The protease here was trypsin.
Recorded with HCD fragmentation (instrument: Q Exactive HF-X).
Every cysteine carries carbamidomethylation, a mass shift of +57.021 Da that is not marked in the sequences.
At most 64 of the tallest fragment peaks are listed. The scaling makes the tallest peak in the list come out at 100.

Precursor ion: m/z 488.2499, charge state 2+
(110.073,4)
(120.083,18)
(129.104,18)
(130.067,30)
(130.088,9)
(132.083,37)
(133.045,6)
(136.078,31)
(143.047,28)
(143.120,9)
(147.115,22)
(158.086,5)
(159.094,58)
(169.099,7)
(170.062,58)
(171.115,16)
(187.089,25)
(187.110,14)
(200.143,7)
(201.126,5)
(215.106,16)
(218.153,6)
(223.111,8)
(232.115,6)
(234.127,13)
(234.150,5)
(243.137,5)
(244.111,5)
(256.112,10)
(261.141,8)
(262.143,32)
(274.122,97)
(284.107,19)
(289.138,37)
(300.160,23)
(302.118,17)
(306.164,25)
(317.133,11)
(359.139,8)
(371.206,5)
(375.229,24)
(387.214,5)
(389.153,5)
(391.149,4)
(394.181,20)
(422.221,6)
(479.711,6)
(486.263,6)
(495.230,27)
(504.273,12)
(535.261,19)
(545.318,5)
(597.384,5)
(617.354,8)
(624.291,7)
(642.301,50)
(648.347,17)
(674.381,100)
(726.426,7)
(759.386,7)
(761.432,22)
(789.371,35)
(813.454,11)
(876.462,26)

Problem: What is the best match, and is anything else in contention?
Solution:
1) DWGLEIDK [0.99]

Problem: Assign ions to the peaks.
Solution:
129.104 → y1-H2O
130.088 → y1-NH3
147.115 → y1
159.094 → Imm-W
262.143 → y2
274.122 → a2
284.107 → b2-H2O
300.160 → internal GLE
302.118 → b2
359.139 → b3
375.229 → y3
422.221 → y7-NH3 2+
486.263 → y4-H2O
504.273 → y4
617.354 → y5
674.381 → y6
Likely also present: WFFTCSK (2+, m/z 488.23): y2 234.150, y3 394.181, y4 495.230, y5 642.301, y6 789.371